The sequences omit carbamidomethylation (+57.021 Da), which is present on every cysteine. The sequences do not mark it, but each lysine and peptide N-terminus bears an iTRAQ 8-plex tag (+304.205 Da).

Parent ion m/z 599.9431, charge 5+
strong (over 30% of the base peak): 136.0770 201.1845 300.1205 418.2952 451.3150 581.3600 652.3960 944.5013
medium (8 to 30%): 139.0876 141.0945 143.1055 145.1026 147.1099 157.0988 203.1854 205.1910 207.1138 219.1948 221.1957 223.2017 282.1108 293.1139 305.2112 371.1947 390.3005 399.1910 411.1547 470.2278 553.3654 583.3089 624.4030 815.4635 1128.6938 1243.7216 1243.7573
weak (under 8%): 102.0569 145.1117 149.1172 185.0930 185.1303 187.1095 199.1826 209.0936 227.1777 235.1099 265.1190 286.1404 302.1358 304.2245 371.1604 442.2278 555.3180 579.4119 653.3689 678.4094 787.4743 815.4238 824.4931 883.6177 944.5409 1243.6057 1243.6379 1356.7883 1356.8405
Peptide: LYAYEPSDVALLLDNMKK
Assignment confidence: firm, 99%
Close rivals: none in contention
Mods: only the fixed ones; Elemental formula: C116[13C]21H223N30[15N]3O38S; Error: -2.6 ppm; Cleavages seen: 11 of 17; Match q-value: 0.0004; Protein: Anterior gradient 2, protein disulphide isomerase family member (AGR2, A0ABI7W0Y4); Taxon: Felis catus; Precursor neutral mass: 2994.679 Da; Residues the ladder does not order: P6-D8, V9-L12, N15-M16
Fragment matches: 136.0770 -> imm(Y), 418.2952 -> b1+, 581.3600 -> b2+, 652.3960 -> b3+, 300.1205 -> internal PSD, 944.5013 -> b5+, 451.3150 -> y1+, 305.2112 -> tag ion, 815.4635 -> b4+, 553.3654 -> a2+, 390.3005 -> a1+, 1243.7216 -> y5+, 583.3089 -> internal PSDVAL, 1128.6938 -> y4+, 293.1139 -> internal YE, 624.4030 -> a3+, 1243.6057 -> b8+, 883.6177 -> y2+, 265.1190 -> internal YE-CO, 1356.7883 -> y6+, 185.0930 -> internal PS, 286.1404 -> internal DVA, 302.1358 -> internal SDV

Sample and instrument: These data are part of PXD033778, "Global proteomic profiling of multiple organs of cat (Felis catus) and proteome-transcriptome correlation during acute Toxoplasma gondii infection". The sample is from Felis catus. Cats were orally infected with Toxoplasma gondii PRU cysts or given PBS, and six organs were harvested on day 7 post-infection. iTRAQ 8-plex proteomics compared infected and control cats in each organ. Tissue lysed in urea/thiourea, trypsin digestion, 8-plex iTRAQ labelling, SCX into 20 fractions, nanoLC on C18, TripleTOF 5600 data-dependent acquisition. Conditions of this sample: time: 7 days post-infection. Proteolytic enzyme: trypsin. MS instrument: TripleTOF 5600.